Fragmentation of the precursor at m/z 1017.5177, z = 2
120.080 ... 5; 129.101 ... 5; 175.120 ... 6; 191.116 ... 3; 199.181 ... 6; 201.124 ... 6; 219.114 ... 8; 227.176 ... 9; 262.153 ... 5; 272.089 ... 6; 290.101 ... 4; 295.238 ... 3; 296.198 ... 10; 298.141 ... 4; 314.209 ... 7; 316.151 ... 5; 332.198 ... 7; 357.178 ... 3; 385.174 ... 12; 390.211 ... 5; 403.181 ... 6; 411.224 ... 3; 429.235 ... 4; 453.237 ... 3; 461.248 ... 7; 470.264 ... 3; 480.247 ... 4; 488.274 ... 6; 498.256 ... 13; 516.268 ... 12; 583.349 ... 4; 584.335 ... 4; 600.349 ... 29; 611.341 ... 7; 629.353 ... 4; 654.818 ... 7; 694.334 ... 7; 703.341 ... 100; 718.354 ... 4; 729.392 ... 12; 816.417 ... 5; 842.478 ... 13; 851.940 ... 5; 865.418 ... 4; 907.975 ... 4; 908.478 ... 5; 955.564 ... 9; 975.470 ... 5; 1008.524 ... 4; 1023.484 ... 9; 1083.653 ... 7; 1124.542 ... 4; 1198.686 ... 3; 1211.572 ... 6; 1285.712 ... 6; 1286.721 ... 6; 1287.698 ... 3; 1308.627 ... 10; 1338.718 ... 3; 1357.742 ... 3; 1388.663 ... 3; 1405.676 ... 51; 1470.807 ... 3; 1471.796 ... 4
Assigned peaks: y1 +R 175.12, y2 +S 262.15, y3 +Q 390.21, y5 +PI 600.35, y6 +E 729.39, y7 +I 842.48, y8 +I 955.56, y9 +K 1083.65, y10 +D 1198.69, y11 +S 1285.71, y13 +N[Deamidated]A 1471.80, y14(2+) +C[Carbamidomethyl] 816.42, y16(2+) +LA 908.48, b2 +FA 219.11, b3 +L 332.20, a2 191.12, precursor-H2O(2+) 1008.52, imm F 120.08, y11+i 1286.72
First choice: FALAC[Carbamidomethyl]N[Deamidated]ASDKIIEPIQSR
Confidence: 0.90
Modified residues: carbamidomethylation on C5 and deamidation on N6; Molecular formula: C88H144N24O29S; Monoisotopic mass: 2033.0252 Da; Precursor error: -2.1 ppm; Matched intensity: 27%; From protein: Replication factor C subunit 2 (RFC2, P35250); Species: Homo sapiens
Looks chimeric with: LLSDSLPPSTGTFQEAQSR/2 at m/z 1017.51, with b2 227.18, b3 314.21, b4 429.24, y4 461.25, b5 516.27, b6 629.35, y6 718.35, y7 865.42, y9 1023.48, y10 1124.54, y11 1211.57, y12 1308.63, y13 1405.68

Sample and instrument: Species: Homo sapiens. Recorded for this sample: material: cell line; strain: IOSE397. The protease used was trypsin. Ions fragmented via HCD.